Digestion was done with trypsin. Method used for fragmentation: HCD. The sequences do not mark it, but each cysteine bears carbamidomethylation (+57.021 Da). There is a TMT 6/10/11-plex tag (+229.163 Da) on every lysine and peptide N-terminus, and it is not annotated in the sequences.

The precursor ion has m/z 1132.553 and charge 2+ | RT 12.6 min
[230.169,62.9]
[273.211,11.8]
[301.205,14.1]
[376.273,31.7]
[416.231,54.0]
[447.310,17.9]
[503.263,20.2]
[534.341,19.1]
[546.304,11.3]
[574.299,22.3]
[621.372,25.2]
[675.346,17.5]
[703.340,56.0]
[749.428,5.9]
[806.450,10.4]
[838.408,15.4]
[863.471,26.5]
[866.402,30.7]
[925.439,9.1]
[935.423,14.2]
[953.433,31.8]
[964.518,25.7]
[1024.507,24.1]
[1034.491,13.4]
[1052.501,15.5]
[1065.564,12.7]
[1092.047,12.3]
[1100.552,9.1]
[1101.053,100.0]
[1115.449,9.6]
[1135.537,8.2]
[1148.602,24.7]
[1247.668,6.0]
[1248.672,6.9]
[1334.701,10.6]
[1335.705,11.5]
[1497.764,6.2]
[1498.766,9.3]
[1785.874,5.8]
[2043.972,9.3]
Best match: ADSAEYSVM[Oxidation]TTGGQSSAK
Confidence: confident, 99%
Modifications: oxidation on M9; Formula: C88[13C]8H156N22[15N]2O36S; Monoisotopic mass: 2263.1044 Da; Intensity explained: 83%; Bonds covered: 17 of 17; Observed mass: 2263.091 Da
Fragment annotation: {"whole tag": 230.169, "a1": 273.211, "b1": 301.205, "y1": 376.273, "b2": 416.231, "y2": 447.310, "b3": 503.263, "y3": 534.341, "a4": 546.304, "b4": 574.299, "y4": 621.372, "a5": 675.346, "b5": 703.340, "y5": 749.428, "y6": 806.450, "a6": 838.408, "y7": 863.471, "b6": 866.402, "a7": 925.439, "b7-H2O": 935.423, "b7": 953.433, "y8": 964.518, "a8": 1024.507, "b8-H2O": 1034.491, "b8": 1052.501, "y9": 1065.564, "prec-CH4SO(2+)": 1100.552, "b9-CH4SO": 1135.537, "y10-CH4SO": 1148.602, "y11-CH4SO": 1247.668, "y11-CH4SO+i": 1248.672, "y12-CH4SO": 1334.701, "y12-CH4SO+i": 1335.705, "y13-CH4SO": 1497.764, "y13-CH4SO+i": 1498.766}